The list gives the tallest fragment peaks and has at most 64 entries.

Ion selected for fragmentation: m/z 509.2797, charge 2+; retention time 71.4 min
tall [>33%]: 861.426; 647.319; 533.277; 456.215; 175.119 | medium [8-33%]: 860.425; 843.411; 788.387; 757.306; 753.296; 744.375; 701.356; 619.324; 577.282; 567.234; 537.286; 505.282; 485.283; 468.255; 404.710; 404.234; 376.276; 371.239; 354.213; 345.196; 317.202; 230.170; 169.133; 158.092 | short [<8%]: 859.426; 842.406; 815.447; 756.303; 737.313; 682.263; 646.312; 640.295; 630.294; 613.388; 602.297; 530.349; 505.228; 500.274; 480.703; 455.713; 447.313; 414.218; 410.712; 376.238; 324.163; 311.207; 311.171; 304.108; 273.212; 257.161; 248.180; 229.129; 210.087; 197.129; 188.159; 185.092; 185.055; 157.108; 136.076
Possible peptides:
- [+229.1629]-SSENPVR (near certain)
PTMs: a TMT 6/10/11-plex tag on the N-terminus | Error: -0.5 ppm | Share of listed intensity explained: 49% | Bonds covered: 6 of 6 | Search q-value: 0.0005 | Protein: Coagulation factor XIII A chain (F13A1, P00488) | Neutral mass: 1016.545 Da
Peak labels: 175.12 -> y1; 371.24 -> y3; 485.28 -> y4; 701.36 -> y6; 317.20 -> b1; 404.23 -> b2; 533.28 -> b3; 647.32 -> b4; 744.38 -> b5; 157.11 -> y1-H2O; 158.09 -> y1-NH3; 257.16 -> y2-NH3; 354.21 -> y3-NH3; 468.26 -> y4-NH3; 630.29 -> b4-NH3; 376.24 -> a2; 505.28 -> a3; 619.32 -> a4; 500.27 -> parent-H2O++; 169.13 -> int. PV-CO; 197.13 -> int. PV; 311.17 -> int. NPV; 230.17 -> cleaved tag

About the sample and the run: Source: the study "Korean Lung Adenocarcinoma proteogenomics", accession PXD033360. Organism of origin: Homo sapiens. Conditions of this sample: material: lung tissue; clinical group: never-smoker lung adenocarcinoma without EGFR or ALK alteration; extract: tryptic peptides, high-pH reversed-phase fraction, global proteome; fraction: 13. Digestion was done with trypsin. Recorded with HCD fragmentation (instrument: Q Exactive).